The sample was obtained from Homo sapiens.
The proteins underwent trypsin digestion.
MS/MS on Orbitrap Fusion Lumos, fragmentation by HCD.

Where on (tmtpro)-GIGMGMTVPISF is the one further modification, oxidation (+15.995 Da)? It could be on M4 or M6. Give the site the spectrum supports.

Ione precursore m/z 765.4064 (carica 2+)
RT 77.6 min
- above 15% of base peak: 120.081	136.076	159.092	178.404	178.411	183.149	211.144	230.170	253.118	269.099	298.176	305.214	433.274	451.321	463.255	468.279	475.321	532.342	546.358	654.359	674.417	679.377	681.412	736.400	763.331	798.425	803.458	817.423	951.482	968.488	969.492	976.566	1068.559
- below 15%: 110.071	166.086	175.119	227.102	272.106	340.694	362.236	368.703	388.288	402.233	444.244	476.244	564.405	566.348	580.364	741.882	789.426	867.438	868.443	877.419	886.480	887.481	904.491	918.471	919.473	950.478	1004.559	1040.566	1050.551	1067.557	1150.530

M4 bears the modification, and the peptide is (tmtpro)-GIGM(ox)GMTVPISF. b4 at 679.377 and b5 at 736.400 can be matched with the modification on M4, but not with it on M6.

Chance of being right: 99%
Peak annotations: 166.086 = y1 | 253.118 = y2 | 463.255 = y4 | 362.236 = b1 | 475.321 = b2 | 532.342 = b3 | 679.377 = b4 | 736.400 = b5 | 867.438 = b6 | 968.488 = b7 | 1067.557 = b8 | 904.491 = b7-64 | 950.478 = b7-18 | 120.081 = imm(F) | 305.214 = whole tag | 868.443 = b6 iso1